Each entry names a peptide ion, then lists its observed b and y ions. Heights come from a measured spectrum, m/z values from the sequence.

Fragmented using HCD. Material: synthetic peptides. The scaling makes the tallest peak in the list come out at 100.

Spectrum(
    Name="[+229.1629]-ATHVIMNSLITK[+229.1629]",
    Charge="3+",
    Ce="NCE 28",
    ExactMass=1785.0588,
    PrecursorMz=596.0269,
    moz=[270.161,319.695,376.237,376.276,402.255,441.757,477.323,498.779,539.314,542.295,598.837,638.382,655.379,703.492,705.902,751.466,790.524,882.507,904.567,996.550,1035.607,1148.691],
    rel_int=[20.0,62.0,57.0,18.0,2.0,23.0,100.0,38.0,28.0,66.0,12.0,25.0,12.0,27.0,2.0,17.0,17.0,6.0,20.0,3.0,16.0,3.0],
    ion=["b3 2+","b4 2+","b5 2+","y1","b2","b6 2+","y2","b7 2+","b3","b8 2+","b9 2+","b4","b10 2+","y4","b11 2+","b5","y5","b6","y6","b7","y7","y8"]
)

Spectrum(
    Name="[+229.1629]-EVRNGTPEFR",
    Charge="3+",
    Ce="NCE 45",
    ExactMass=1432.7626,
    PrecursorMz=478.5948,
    moz=[175.119,226.119,274.645,307.695,322.187,359.213,364.716,393.227,443.751,451.230,458.281,538.286,548.283,556.799,630.333,649.330,706.352,820.395],
    rel_int=[100.0,3.0,6.0,9.0,49.0,45.0,4.0,6.0,15.0,12.0,22.0,5.0,35.0,4.0,2.0,4.0,8.0,8.0],
    ion=["y1","y3 2+","y4 2+","b3 2+","y2","b1","b4 2+","b5 2+","b6 2+","y3","b2","y9 2+","y4","b8 2+","b9 2+","y5","y6","y7"]
)

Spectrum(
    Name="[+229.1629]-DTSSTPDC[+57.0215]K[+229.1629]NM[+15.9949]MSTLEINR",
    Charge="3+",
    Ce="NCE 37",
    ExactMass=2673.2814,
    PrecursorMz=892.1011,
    moz=[175.119,289.162,345.197,402.246,446.245,531.289,533.277,620.309,644.373,721.357,725.866,745.420,782.888,832.452,871.433,933.436,963.493],
    rel_int=[17.0,8.0,21.0,16.0,7.0,5.0,5.0,15.0,5.0,23.0,10.0,6.0,14.0,10.0,100.0,30.0,9.0],
    ion=["y1","y2","b1","y3","b2","y4","b3","b4","y5","b5","b9 2+","y6","b10 2+","y7","y12 2+","b7","y8"]
)

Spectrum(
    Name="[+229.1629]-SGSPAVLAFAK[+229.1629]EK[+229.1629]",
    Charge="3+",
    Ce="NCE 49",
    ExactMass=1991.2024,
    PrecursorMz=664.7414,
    moz=[317.202,374.224,376.276,461.256,505.318,558.308,576.363,629.346,728.414,841.498,862.576,912.535,933.613,1059.604,1080.682,1130.641,1151.719,1264.803],
    rel_int=[26.0,32.0,24.0,92.0,14.0,5.0,5.0,100.0,46.0,17.0,4.0,10.0,4.0,2.0,2.0,1.0,3.0,1.0],
    ion=["b1","b2","y1","b3","y2","b4","y6 2+","b5","b6","b7","y3","b8","y4","b9","y5","b10","y6","y7"]
)

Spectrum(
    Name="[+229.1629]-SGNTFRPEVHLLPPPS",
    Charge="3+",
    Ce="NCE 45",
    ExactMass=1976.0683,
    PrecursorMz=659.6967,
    moz=[203.103,300.155,317.202,374.224,397.208,446.746,488.267,495.272,559.793,589.314,609.327,677.857,734.399,736.383,892.484,1118.579,1217.648],
    rel_int=[70.0,100.0,4.0,3.0,30.0,12.0,4.0,1.0,96.0,8.0,37.0,50.0,9.0,5.0,2.0,5.0,4.0],
    ion=["y2","y3","b1","b2","y4","b6 2+","b3","b7 2+","b8 2+","b4","b9 2+","b10 2+","b11 2+","b5","b6","b8","b9"]
)

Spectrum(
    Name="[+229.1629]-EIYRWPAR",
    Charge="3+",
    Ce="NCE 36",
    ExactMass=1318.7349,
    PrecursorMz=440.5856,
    moz=[172.108,175.119,246.156,265.148,343.209,359.213,396.234,424.730,472.297,481.272,489.274,529.288,537.800,573.319,635.360,791.461],
    rel_int=[7.0,100.0,13.0,1.0,84.0,64.0,64.0,4.0,68.0,20.0,14.0,53.0,10.0,17.0,29.0,3.0],
    ion=["y3 2+","y1","y2","y4 2+","y3","b1","b4 2+","y6 2+","b2","y7 2+","b5 2+","y4","b6 2+","b7 2+","b3","b4"]
)

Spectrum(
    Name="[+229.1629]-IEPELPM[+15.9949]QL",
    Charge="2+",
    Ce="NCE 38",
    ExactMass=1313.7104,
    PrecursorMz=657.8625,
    moz=[132.102,260.160,343.254,407.196,472.297,504.249,569.350,617.333,698.392,811.476,908.529,1055.564],
    rel_int=[3.0,10.0,18.0,7.0,48.0,21.0,4.0,4.0,100.0,76.0,4.0,4.0],
    ion=["y1","y2","b1","y3","b2","y4","b3","y5","b4","b5","b6","b7"]
)

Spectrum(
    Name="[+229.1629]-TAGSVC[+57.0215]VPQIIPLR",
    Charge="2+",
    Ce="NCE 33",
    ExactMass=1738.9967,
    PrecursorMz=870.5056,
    moz=[175.119,288.203,331.218,385.256,402.255,459.276,498.340,546.308,548.321,611.424,645.377,739.482,805.408,836.535,904.476,935.604,1095.634,1129.587,1194.703,1242.671,1281.735,1338.756,1355.755,1409.793],
    rel_int=[73.0,4.0,100.0,97.0,60.0,30.0,25.0,45.0,1.0,7.0,36.0,3.0,58.0,74.0,87.0,11.0,19.0,12.0,8.0,10.0,7.0,15.0,10.0,17.0],
    ion=["y1","y2","b1","y3","b2","b3","y4","b4","y9 2+","y5","b5","y6","b6","y7","b7","y8","y9","b9","y10","b10","y11","y12","b11","y13"]
)

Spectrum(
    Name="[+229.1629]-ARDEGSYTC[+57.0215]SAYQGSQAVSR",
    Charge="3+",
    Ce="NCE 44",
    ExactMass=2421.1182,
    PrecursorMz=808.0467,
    moz=[175.119,229.158,262.151,286.671,301.207,351.193,361.219,379.703,423.219,432.257,457.308,504.751,533.767,560.315,572.335,635.290,647.347,678.806,701.378,704.369,714.325,758.399,832.427,845.431,995.490,1008.495,1066.528,1109.542,1153.560,1313.590,1356.605,1414.638],
    rel_int=[95.0,15.0,50.0,63.0,25.0,24.0,22.0,14.0,42.0,36.0,17.0,34.0,11.0,14.0,34.0,28.0,22.0,25.0,19.0,100.0,13.0,14.0,51.0,32.0,42.0,18.0,29.0,13.0,21.0,13.0,9.0,6.0],
    ion=["y1","b2 2+","y2","b3 2+","b1","b4 2+","y3","b5 2+","b6 2+","y4","b2","b7 2+","y10 2+","y5","b3","b9 2+","y6","b10 2+","b4","y7","b11 2+","b5","y8","b6","y9","b7","y10","b8","y11","y12","b10","y13"]
)

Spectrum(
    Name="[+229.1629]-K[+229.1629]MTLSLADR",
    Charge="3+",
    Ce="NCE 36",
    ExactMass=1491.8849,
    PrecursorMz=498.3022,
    moz=[175.119,290.146,294.218,359.738,361.183,410.262,466.804,510.320,561.299,566.862,602.380,659.894,674.383,775.431,906.471],
    rel_int=[95.0,2.0,13.0,13.0,3.0,25.0,18.0,71.0,15.0,37.0,22.0,100.0,12.0,11.0,13.0],
    ion=["y1","y2","b1 2+","b2 2+","y3","b3 2+","b4 2+","b5 2+","y5","b6 2+","b7 2+","b8 2+","y6","y7","y8"]
)

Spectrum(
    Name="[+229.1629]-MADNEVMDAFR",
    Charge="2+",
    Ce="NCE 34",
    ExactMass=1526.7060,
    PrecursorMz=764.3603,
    moz=[175.119,322.187,361.211,393.224,432.248,491.227,508.251,547.275,639.292,661.318,738.360,790.360,889.429,981.446,1020.469,1096.473,1135.496,1167.510,1206.533,1353.602],
    rel_int=[42.0,5.0,28.0,100.0,13.0,4.0,5.0,47.0,5.0,12.0,15.0,43.0,21.0,28.0,7.0,8.0,29.0,13.0,7.0,3.0],
    ion=["y1","y2","b1","y3","b2","y8 2+","y4","b3","y5","b4","y6","b5","b6","y8","b7","y9","b8","y10","b9","b10"]
)

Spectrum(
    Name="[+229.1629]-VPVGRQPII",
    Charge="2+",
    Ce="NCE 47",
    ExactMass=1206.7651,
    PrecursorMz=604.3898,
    moz=[132.102,245.186,329.239,342.239,369.745,426.291,433.774,470.297,482.301,525.360,582.381,626.398,683.420,738.482,782.488,879.541],
    rel_int=[2.0,10.0,100.0,15.0,25.0,7.0,2.0,2.0,1.0,24.0,11.0,2.0,6.0,4.0,3.0,30.0],
    ion=["y1","y2","b1","y3","b5 2+","b2","b6 2+","y4","b7 2+","b3","b4","y5","y6","b5","y7","y8"]
)

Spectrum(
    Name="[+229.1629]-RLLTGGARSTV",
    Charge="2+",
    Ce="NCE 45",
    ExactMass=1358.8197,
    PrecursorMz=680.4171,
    moz=[118.086,219.134,385.758,386.271,414.269,449.787,462.267,499.355,527.838,533.304,571.354,612.439,621.878,647.347,748.395,770.509,827.530,861.479,898.567,974.563],
    rel_int=[20.5,53.4,8.0,100.0,37.5,22.7,6.8,15.9,52.3,8.0,14.8,12.5,27.3,28.4,28.4,11.4,35.2,35.2,53.4,47.7],
    ion=["y1","y2","b5 2+","b1","b6 2+","b7 2+","y4","b2","b8 2+","y5","b9 2+","b3","b10 2+","y7","y8","b5","b6","y9","b7","y10"]
)

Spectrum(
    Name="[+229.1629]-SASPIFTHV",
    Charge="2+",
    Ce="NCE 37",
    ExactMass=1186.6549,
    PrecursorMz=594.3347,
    moz=[255.145,317.202,356.193,357.203,388.239,475.271,503.261,535.795,572.324,685.408,713.398,832.477,933.524],
    rel_int=[100.0,9.0,22.0,3.0,16.0,75.0,7.0,7.0,6.0,99.0,2.0,55.0,41.0],
    ion=["y2","b1","y3","y6 2+","b2","b3","y4","b8 2+","b4","b5","y6","b6","b7"]
)